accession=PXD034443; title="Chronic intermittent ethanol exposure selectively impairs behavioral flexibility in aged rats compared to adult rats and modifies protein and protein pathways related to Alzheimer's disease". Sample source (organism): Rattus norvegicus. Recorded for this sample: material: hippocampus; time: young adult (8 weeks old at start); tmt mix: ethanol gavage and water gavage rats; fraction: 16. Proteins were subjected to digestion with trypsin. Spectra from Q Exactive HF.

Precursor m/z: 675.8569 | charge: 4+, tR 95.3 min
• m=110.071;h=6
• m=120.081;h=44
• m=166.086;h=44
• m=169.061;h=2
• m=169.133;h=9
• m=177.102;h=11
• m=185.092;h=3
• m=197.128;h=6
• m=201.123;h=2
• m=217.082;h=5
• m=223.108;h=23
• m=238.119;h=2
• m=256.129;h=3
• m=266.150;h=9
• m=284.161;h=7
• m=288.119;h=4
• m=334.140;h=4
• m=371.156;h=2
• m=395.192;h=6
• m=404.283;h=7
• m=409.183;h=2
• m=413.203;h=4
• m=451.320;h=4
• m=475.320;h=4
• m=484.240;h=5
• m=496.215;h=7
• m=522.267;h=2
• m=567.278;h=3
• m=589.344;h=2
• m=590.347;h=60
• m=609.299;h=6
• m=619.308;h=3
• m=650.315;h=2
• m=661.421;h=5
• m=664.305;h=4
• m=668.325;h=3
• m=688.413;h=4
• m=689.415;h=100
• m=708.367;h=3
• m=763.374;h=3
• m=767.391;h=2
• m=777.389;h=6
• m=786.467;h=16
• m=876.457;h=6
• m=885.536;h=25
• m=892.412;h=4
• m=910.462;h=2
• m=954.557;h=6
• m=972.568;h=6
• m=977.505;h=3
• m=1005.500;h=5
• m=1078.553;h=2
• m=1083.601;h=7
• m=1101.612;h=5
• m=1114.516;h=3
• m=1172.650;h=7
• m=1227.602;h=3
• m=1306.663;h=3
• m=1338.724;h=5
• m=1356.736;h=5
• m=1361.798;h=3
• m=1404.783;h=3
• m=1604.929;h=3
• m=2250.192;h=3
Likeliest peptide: [+304.2071]-VADVPVSEATTVLGDVHSPAVEGF
Est. probability: 99%
Modified residues: a TMTpro tag on the N-terminus; Chemical formula: C114[13C]7H191N27[15N]2O40; Calculated monoisotopic mass: 2699.3979 Da; Precursor mass error: +0.2 ppm; Explained intensity: 80%; Cleavages seen: 15 of 23; Organism: Rattus norvegicus; Measured neutral mass: 2699.398 Da; Order not fixed by the main ion series: T10-V12, G14-S18, P19-A20, V21-E22
Ions assigned:
m/z 166.086: y1
m/z 223.108: y2
m/z 619.308: y6
m/z 1114.516: y11
m/z 1227.602: y12
m/z 404.283: b1
m/z 475.320: b2
m/z 590.347: b3
m/z 689.415: b4
m/z 786.467: b5
m/z 885.536: b6
m/z 972.568: b7
m/z 1101.612: b8
m/z 1172.650: b9
m/z 2250.192: b20
m/z 334.140: y3-H2O
m/z 954.557: b7-H2O
m/z 1083.601: b8-H2O
m/z 1356.736: b11-H2O
m/z 661.421: a4
m/z 169.133: internal VP-CO
m/z 185.092: internal SP
m/z 197.128: internal VP
m/z 201.123: internal TV
m/z 217.082: internal SE
m/z 238.119: internal SPA-H2O
m/z 256.129: internal SPA
m/z 266.150: internal PVS-H2O
m/z 284.161: internal PVS
m/z 288.119: internal SEA
m/z 409.183: internal GDVH
m/z 413.203: internal PVSE
m/z 484.240: internal PVSEA
m/z 110.071: H immonium
m/z 120.081: F immonium